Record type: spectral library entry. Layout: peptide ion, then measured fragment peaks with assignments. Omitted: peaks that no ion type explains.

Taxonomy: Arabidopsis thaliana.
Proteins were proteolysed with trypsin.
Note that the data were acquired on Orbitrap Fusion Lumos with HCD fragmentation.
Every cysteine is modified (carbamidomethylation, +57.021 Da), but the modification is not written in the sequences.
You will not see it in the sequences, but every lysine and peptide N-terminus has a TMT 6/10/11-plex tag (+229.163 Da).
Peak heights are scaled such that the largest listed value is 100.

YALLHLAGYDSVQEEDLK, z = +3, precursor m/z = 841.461
1) 110.071   45.3 "immonium H"
2) 136.076   4.3 "immonium Y"
3) 157.134   1.2 "internal AL-CO"
4) 185.129   1.4 "internal AL"
5) 223.156   2.4 "internal LH-CO"
6) 230.170   20.2 "whole tag"
7) 242.150   1.4 "internal LAG"
8) 251.151   3.8 "internal LH"
9) 322.188   1.3 "internal HLA"
10) 336.120   1.5 "internal GYD"
11) 364.235   1.3 "internal LLH"
12) 365.240   1.3 "a1"
13) 376.277   28.4 "y1"
14) 393.235   3.2 "b1"
15) 407.157   1.6 "internal AGYD"
16) 414.253   71.1 "b5²⁺"
17) 464.272   11.9 "b2"
18) 470.796   21.8 "b6²⁺"
19) 486.764   1.4 "y6-H2O²⁺"
20) 489.361   33.7 "y2"
21) 506.314   15.9 "b7²⁺"
22) 534.825   19.6 "b8²⁺"
23) 549.361   3.9 "a3"
24) 577.356   35.1 "b3"
25) 604.388   13.8 "y3"
26) 616.359   2.3 "b9²⁺"
27) 662.446   3.9 "a4"
28) 673.871   19.6 "b10²⁺"
29) 690.440   100.0 "b4"
30) 708.382   18.5 "b11-H2O²⁺"
31) 715.420   2.6 "y4-H2O"
32) 717.386   8.1 "b11²⁺"
33) 733.431   18.4 "y4"
34) 757.915   3.5 "b12-H2O²⁺"
35) 799.504   5.7 "a5"
36) 827.499   19.7 "b5"
37) 830.948   1.7 "b13²⁺"
38) 844.464   4.3 "y5-H2O"
39) 862.473   19.4 "y5"
40) 940.584   6.5 "b6"
41) 972.518   7.2 "y6-H2O"
42) 973.509   12.4 "y15²⁺"
43) 990.533   18.0 "y6"
44) 1011.621   4.7 "b7"
45) 1068.638   1.8 "b8"
46) 1089.600   7.4 "y7"
47) 1159.615   1.2 "y8-NH3"
48) 1176.631   8.8 "y8"
49) 1273.652   1.5 "y9-H2O"
50) 1291.660   5.9 "y9"
51) 1346.733   2.2 "b10"
52) 1454.722   2.0 "y10"
53) 1494.726   1.5 "y11-NH3"
54) 1511.743   6.2 "y11"
55) 1565.760   1.5 "y12-NH3"
56) 1582.778   4.6 "y12"
How sure: secure